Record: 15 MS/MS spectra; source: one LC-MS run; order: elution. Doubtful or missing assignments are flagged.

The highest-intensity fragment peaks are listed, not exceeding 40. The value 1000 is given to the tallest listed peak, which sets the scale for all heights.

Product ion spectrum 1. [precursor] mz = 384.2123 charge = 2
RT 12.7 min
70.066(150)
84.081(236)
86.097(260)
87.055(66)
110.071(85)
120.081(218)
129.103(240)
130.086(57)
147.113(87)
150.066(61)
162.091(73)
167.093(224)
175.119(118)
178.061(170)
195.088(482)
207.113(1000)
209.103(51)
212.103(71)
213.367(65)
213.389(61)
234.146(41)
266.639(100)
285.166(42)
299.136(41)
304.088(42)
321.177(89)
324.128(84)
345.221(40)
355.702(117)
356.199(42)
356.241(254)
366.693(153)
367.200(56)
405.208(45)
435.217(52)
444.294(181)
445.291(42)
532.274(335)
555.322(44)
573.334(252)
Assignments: 175.119 y1 +R; 573.334 y5; 355.702 y6++ +H; 195.088 b2 +GH; 555.322 y5-H2O; 167.093 a2; 86.097 imm(L/I); 110.071 imm(H)
Peptide candidates:
1. GHE(me)IAAR, medium
2. GHEIAAR(me), very low

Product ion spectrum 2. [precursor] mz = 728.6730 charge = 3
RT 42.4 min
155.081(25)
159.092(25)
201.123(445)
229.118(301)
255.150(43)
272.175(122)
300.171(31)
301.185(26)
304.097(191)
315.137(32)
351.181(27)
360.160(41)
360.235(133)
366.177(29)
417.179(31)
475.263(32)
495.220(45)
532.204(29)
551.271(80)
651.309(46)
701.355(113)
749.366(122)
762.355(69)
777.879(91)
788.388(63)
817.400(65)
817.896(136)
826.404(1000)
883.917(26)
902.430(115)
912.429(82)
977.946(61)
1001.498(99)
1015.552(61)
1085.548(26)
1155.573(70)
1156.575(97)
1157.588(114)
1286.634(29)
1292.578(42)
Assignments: 360.235 y3 +GRK; 475.263 y4 +D; 701.355 y6 +PE; 351.181 y6++; 788.388 y7 +S; 902.430 y8 +N; 1001.498 y9 +V; 1157.588 y11 +GV; 1286.634 y12 +E; 749.366 y14++ +PN; 777.879 y15++ +G; 826.404 y16++ +P; 883.917 y17++ +D; 912.429 y18++ +G; 977.946 y19++ +M; 229.118 b2 +DL; 360.160 b3 +M; 417.179 b4 +G; 532.204 b5 +D; 817.400 y16-H2O++; 817.896 y16-NH3++; 201.123 a2; 155.081 PG internal; 304.097 MGD internal; 366.177 PGPN internal; 495.220 PGPNE internal
Peptide candidates:
1. DLMGDPGPNEGVVNSPEDGRK as its M+1 isotope, high

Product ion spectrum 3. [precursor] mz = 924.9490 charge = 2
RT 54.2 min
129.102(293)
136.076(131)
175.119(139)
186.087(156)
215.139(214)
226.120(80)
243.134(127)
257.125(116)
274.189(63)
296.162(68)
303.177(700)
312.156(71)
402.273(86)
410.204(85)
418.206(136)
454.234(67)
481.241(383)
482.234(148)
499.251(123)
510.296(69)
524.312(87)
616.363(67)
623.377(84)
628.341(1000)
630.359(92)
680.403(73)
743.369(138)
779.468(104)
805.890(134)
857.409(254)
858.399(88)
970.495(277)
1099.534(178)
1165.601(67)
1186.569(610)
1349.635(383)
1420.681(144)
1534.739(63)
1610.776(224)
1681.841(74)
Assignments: 175.119 y1 +R; 303.177 y2 +Q; 418.206 y3 +D; 628.341 y5 +PI; 743.369 y6 +D; 857.409 y7 +N; 970.495 y8 +L; 1099.534 y9 +E; 1186.569 y10 +S; 1349.635 y11 +Y; 1420.681 y12 +A; 243.134 b2 +EL; 499.251 b5 +ANA; 296.162 b3-H2O; 410.204 b4-H2O; 481.241 b5-H2O; 215.139 a2; 186.087 AN internal; 257.125 ANA internal; 136.076 imm(Y)
Peptide candidates:
1. ELANAYSELNDPIDQR as its M+1 isotope, high

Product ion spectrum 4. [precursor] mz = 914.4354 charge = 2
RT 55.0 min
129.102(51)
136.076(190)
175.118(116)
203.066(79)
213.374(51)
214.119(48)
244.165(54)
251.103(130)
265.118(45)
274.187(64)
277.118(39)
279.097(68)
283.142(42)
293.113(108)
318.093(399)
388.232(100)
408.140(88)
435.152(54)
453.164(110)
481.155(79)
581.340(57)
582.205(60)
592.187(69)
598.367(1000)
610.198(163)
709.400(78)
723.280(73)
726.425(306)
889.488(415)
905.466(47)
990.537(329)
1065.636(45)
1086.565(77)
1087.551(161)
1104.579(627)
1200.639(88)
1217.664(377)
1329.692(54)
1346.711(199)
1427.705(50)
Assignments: 175.118 y1 +R; 274.187 y2 +V; 388.232 y3 +N; 598.367 y5 +PL; 726.425 y6 +Q; 889.488 y7 +Y; 990.537 y8 +T; 1104.579 y9 +N; 1217.664 y10 +L; 1346.711 y11 +E; 203.066 b2 +SD; 318.093 b3 +D; 481.155 b4 +Y; 610.198 b5 +E; 723.280 b6 +L; 581.340 y5-NH3; 709.400 y6-NH3; 1086.565 y9-H2O; 1087.551 y9-NH3; 1200.639 y10-NH3; 592.187 b5-H2O; 453.164 a4; 582.205 a5; 214.119 NV internal; 251.103 DY-CO internal; 265.118 TY internal; 279.097 DY internal; 293.113 YE internal; 408.140 DYE internal; 136.076 imm(Y)
Peptide candidates:
1. SDDYELNTYQPLNVR as its M+1 isotope, high

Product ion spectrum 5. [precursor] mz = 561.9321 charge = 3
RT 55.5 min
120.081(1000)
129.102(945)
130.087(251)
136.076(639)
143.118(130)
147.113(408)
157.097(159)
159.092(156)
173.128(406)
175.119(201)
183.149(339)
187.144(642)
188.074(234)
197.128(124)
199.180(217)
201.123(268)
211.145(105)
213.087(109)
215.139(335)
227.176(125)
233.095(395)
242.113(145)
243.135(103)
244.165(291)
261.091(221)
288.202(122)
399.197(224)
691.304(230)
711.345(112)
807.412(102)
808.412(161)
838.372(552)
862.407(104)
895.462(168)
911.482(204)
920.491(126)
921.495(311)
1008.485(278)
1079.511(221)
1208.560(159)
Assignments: 147.113 y1 +K; 399.197 y3 +HD; 691.304 y5 +EY; 838.372 y6 +F; 1008.485 y8 +GI; 1079.511 y9 +A; 1208.560 y10 +E; 261.091 b2 +ME; 129.102 y1-H2O; 130.087 y1-NH3; 233.095 a2; 187.144 TL-CO internal; 197.128 TL-H2O internal; 215.139 TL internal; 243.135 LE internal; 120.081 imm(F); 136.076 imm(Y)
Peptide candidates:
1. METLEAGIFEYHDK as its M+1 isotope, high

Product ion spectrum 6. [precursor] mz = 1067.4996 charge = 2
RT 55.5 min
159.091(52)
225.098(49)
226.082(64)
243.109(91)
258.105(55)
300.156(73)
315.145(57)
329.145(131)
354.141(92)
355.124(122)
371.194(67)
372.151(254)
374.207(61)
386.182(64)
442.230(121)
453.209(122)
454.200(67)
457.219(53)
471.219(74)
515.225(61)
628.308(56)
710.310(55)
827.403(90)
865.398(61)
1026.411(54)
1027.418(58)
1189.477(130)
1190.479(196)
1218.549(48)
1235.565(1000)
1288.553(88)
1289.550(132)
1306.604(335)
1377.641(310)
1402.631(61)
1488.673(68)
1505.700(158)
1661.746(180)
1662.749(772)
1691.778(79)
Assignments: 865.398 y8; 1235.565 y11 +PSW; 1306.604 y12 +A; 1377.641 y13 +A; 1505.700 y14 +Q; 1691.778 y15 +W; 300.156 b3 +AID; 371.194 b4 +A; 442.230 b5 +A; 628.308 b6 +W; 827.403 b8 +QA; 1218.549 y11-NH3; 1488.673 y14-NH3; 315.145 WQ internal; 386.182 AWQ internal; 457.219 AAWQ internal; 159.091 imm(W)
Peptide candidates:
1. AIDAAWQAAPSWNTSSATER as its M+1 isotope, fairly high

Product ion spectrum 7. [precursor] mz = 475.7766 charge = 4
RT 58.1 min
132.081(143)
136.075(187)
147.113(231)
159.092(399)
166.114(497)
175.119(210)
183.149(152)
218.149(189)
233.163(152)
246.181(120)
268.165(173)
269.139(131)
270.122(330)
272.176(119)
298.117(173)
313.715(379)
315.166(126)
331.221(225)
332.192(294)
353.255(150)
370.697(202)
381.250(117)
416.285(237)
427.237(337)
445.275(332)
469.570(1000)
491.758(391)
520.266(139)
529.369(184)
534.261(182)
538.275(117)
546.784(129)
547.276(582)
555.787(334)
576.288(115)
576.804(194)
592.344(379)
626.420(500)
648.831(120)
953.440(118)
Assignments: 147.113 y1 +K; 246.181 y2 +V; 416.285 y4 +GI; 529.369 y5 +L; 626.420 y6 +P; 313.715 y6++; 268.165 PLG internal; 381.250 PLGI internal; 159.092 imm(W)
Peptide candidates:
1. MKKDEAIWLSAPLGIVK as its M+1 isotope, fairly high

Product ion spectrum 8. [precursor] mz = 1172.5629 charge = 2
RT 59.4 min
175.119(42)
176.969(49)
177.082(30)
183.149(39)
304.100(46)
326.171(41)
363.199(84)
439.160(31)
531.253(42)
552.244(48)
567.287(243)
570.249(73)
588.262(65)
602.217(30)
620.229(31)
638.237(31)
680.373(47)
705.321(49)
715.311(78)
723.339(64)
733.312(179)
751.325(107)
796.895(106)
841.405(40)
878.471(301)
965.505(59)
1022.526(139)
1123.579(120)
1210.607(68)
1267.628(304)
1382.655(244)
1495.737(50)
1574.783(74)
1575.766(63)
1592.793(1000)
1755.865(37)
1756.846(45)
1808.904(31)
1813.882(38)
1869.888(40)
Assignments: 175.119 y1 +R; 363.199 y3 +ST; 567.287 y5 +GF; 680.373 y6 +I; 878.471 y8 +PT; 965.505 y9 +S; 1022.526 y10 +G; 1123.579 y11 +T; 1210.607 y12 +S; 1267.628 y13 +G; 1382.655 y14 +D; 1495.737 y15 +I; 1592.793 y16 +P; 796.895 y16++; 1755.865 y17 +Y; 1869.888 y19 +GG; 588.262 b7; 751.325 b8 +Y; 1574.783 y16-H2O; 1575.766 y16-NH3; 570.249 b7-H2O; 733.312 b8-H2O; 326.171 PID internal
Peptide candidates:
1. SDIGTGGYPIDGSTGSPTIGFSTR as its M+1 isotope, high

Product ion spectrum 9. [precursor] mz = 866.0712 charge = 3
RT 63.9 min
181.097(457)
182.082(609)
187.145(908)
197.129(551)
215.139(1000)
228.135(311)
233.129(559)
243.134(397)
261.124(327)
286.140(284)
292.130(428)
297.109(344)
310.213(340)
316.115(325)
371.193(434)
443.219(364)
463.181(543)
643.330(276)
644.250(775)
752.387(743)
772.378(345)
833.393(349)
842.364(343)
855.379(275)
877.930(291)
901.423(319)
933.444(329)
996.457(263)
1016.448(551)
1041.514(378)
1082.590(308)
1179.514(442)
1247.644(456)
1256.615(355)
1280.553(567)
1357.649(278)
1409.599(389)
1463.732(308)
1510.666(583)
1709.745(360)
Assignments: 443.219 y3 +HMR; 901.423 y7; 1016.448 y8 +D; 1179.514 y9 +Y; 1280.553 y10 +T; 1409.599 y11 +E; 1510.666 y12 +T; 1709.745 y14 +AQ; 855.379 y14++; 215.139 b2 +IT; 643.330 b6; 772.378 b7 +E; 197.129 b2-H2O; 310.213 b3-H2O; 187.145 a2; 243.134 LE internal; 316.115 EAD internal
Peptide candidates:
1. ITLEADEIAQTETYDEESLHMR as its M+2 isotope, high

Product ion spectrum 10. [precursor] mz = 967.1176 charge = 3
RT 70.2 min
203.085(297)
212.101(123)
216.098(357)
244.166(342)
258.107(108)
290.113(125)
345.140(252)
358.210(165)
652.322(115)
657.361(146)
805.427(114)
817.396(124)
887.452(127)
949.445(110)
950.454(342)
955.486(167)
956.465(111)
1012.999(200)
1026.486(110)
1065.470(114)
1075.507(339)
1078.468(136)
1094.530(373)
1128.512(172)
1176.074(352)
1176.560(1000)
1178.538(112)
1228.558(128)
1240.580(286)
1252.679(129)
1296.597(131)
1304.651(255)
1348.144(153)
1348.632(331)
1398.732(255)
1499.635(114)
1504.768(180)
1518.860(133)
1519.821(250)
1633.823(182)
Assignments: 244.166 y2 +PK; 358.210 y3 +N; 657.361 y6 +GLE; 887.452 y8 +TE; 1075.507 y10 +GM; 1176.560 y11 +T; 1304.651 y12 +K; 1504.768 y14 +SL; 1633.823 y15 +E; 955.486 y17++ +YL; 1012.999 y18++ +D; 1094.530 y19++ +Y; 1176.074 y20++ +Y; 1240.580 y21++ +E; 1348.144 y23++ +SQ; 203.085 b2 +AM; 290.113 b3 +S; 212.101 NP internal; 216.098 SQ internal; 258.107 QE internal; 345.140 SQE internal
Peptide candidates:
1. AMSQEYYDYLESLKTGMTEGLENPK as its M+2 isotope, high

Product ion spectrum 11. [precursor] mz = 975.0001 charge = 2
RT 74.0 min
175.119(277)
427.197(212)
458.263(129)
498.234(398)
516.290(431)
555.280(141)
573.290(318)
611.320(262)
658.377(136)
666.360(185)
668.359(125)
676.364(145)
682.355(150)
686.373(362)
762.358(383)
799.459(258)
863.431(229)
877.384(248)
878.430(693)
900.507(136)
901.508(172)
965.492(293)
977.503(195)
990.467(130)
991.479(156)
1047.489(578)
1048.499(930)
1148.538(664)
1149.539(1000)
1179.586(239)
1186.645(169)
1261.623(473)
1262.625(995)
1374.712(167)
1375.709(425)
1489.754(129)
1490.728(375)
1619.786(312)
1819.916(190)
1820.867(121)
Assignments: 175.119 y1 +R; 516.290 y5; 762.358 y7 +MD; 877.384 y8 +D; 990.467 y9 +L; 1047.489 y10 +G; 1148.538 y11 +T; 1261.623 y12 +L; 1374.712 y13 +I; 458.263 b4; 573.290 b5 +D; 686.373 b6 +I; 799.459 b7 +L; 900.507 b8 +T; 555.280 b5-H2O; 668.359 b6-H2O; 878.430 b17-NH3++; 658.377 a6; 965.492 prec-NH3++; 901.508 b8 isotope; 991.479 y9 isotope; 1048.499 y10 isotope; 1149.539 y11 isotope; 1262.625 y12 isotope; 1375.709 y13 isotope
Peptide candidates:
1. KSIEDILTGLDMDNGAVR as its M+2 isotope, high

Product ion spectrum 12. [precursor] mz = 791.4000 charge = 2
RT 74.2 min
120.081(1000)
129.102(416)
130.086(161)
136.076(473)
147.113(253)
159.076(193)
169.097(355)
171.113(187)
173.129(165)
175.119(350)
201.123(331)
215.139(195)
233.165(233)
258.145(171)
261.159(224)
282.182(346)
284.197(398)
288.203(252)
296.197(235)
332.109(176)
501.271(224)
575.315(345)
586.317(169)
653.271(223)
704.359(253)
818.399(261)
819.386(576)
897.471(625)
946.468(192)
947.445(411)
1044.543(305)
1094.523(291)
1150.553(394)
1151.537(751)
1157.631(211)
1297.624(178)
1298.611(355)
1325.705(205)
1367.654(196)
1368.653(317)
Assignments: 175.119 y1 +R; 288.203 y2 +L; 575.315 y5 +GTE; 704.359 y6 +E; 819.386 y7 +N(deam); 947.445 y8 +Q; 1094.523 y9 +F; 1151.537 y10 +G; 1298.611 y11 +F; 171.113 b2 +LG; 284.197 b3 +I; 501.271 y4-NH3; 159.076 GT internal; 233.165 IF-CO internal; 261.159 IF internal; 120.081 imm(F)
Peptide candidates:
1. LGIFGFQN(deam)EGTELR, fairly high
2. LGIFGFQ(deam)NEGTELR, very low

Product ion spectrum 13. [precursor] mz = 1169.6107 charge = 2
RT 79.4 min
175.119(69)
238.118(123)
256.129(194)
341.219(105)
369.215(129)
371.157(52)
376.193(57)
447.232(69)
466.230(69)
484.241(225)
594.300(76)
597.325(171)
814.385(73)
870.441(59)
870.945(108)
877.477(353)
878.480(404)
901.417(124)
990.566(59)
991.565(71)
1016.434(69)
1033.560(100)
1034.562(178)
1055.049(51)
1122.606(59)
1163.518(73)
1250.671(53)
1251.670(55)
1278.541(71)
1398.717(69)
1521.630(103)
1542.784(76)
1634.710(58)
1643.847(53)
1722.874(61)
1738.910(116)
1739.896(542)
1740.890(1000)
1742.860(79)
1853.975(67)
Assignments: 175.119 y1 +R; 877.477 y7; 990.566 y8 +I; 1739.896 y15; 870.441 y15++; 484.241 b5; 597.325 b6 +L; 466.230 b5-H2O; 238.118 PSA-H2O internal; 256.129 PSA internal; 369.215 PSAL internal; 371.157 DPSA internal; 870.945 y15++ isotope; 878.480 y7 isotope; 991.565 y8 isotope; 1740.890 y15 isotope
Peptide candidates:
1. IDPSALPTGSFQ(deam)MIPSLEYIR as its M+2 isotope, low
2. IDPSALPTGSFQMIPSLEYIR as its M+3 isotope, low

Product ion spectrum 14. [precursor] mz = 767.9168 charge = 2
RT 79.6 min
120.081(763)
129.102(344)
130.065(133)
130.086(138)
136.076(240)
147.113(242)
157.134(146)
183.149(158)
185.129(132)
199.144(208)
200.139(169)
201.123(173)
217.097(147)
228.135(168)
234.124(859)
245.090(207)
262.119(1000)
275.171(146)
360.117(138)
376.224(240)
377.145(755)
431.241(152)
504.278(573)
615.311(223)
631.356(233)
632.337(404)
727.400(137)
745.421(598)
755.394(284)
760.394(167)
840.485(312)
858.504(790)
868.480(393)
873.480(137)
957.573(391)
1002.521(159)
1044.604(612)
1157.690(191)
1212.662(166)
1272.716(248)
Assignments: 147.113 y1 +K; 275.171 y3 +GA; 504.278 y6 +GAT; 632.337 y7 +Q; 745.421 y8 +L; 858.504 y9 +L; 957.573 y10 +V; 1044.604 y11 +S; 1157.690 y12 +L; 1272.716 y13 +D; 262.119 b2 +NF; 377.145 b3 +D; 129.102 y1-H2O; 130.086 y1-NH3; 200.139 y2-H2O; 201.123 y2-NH3; 615.311 y7-NH3; 245.090 b2-NH3; 360.117 b3-NH3; 234.124 a2; 120.081 imm(F)
Peptide candidates:
1. NFDLSVLLQGATGAK as its M+1 isotope, high

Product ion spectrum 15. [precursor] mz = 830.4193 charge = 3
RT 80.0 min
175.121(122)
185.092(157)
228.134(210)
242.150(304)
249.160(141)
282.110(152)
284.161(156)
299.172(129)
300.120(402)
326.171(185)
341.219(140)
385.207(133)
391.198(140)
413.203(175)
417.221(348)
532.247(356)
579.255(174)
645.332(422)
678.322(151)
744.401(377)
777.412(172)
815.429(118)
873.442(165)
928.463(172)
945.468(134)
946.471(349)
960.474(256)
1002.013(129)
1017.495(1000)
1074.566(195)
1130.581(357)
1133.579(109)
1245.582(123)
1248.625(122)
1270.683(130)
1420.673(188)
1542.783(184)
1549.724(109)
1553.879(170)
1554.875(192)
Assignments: 175.121 y1 +R; 417.221 y3 +QN; 532.247 y4 +D; 645.332 y5 +L; 744.401 y6 +V; 873.442 y7 +E; 960.474 y8 +S; 1017.495 y9 +G; 1130.581 y10 +L; 1542.783 y14; 242.150 b2 +IQ; 815.429 b7; 946.471 b8 +M; 1245.582 b11 +PSD; 928.463 b8-H2O; 185.092 PS internal; 282.110 PSD-H2O internal; 300.120 PSD internal; 326.171 PDL internal; 413.203 PSDI internal
Peptide candidates:
1. IQFTPDLMPSDILGSEVLDQNR as its M+1 isotope, high

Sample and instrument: Sample species: Maribacter sp. MAR_2009_72. Conditions of this sample: strain: MAR_2009_72 (DSM 29384); material: cells; medium: HaHa_100V with 0.3 g/L casamino acids; treatment: galactose; dose: 2 g/L; time: harvest at OD600 0.25. The enzyme used for digestion was trypsin. Measured on Q Exactive HF (HCD).